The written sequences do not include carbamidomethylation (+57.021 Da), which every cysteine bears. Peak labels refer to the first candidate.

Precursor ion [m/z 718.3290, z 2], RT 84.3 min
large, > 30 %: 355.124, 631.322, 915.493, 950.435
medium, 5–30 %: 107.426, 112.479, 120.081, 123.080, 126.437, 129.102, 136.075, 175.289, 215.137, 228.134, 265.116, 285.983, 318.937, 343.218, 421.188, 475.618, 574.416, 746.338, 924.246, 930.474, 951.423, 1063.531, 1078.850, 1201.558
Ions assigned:
120.081  Imm-F
129.102  y1-H2O
355.124  b4-H2O
421.188  y4
631.322  y6
746.338  y7
950.435  y9
1063.531  y10
Candidate peptides: {"EAGDLGFDPLGCGK": "90%"}
Modified residues: only the fixed ones | Explained intensity: 45% | Order not fixed by the main ion series: E1-D4, G6-F7, P9-L10, G11-K14

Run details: Recorded for this sample: organism: bacterioplankton community (unclassified bacteria); material: seawater, 0.2-3 µm filter fraction (free-living bacteria); setting: coastal North Sea, 1 m depth, spring phytoplankton bloom; time: sampling day 7; time of day: 9 pm (late); fraction: gel slice 20. Enzymatic digestion was performed using trypsin. Recorded with HCD fragmentation (instrument: Q Exactive).